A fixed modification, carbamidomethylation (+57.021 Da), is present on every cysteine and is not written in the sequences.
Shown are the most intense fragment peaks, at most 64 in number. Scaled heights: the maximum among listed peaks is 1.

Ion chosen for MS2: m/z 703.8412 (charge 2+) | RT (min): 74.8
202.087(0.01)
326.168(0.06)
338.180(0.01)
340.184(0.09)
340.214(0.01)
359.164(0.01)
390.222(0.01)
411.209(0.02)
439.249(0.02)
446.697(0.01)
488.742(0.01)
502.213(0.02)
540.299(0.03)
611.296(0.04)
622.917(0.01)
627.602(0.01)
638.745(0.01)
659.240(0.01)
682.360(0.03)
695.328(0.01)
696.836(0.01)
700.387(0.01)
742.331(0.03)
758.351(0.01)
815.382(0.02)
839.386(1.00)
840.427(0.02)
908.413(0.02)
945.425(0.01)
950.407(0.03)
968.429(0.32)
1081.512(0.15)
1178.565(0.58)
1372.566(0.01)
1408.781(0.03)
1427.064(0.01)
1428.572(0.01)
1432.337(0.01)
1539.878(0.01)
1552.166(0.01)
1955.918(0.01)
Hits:
1. DLPLEPMCIYR | 0.80
2. DIPLEPMCIYR | 0.20
Observed mass: 1405.668 Da
Interpreted peaks, taking the likeliest candidate: 338.18 -> y2+; 611.30 -> y4+; 742.33 -> y5+; 839.39 -> y6+; 968.43 -> y7+; 1081.51 -> y8+; 1178.57 -> y9+; 326.17 -> b3+; 439.25 -> b4+; 950.41 -> y7-H2O+; 695.33 -> p-NH3++; 340.18 -> internal PLE; 502.21 -> internal PMCI

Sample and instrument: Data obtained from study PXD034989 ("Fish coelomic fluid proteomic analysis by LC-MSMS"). Protein cleavage by trypsin. MS/MS acquired on timsTOF Pro.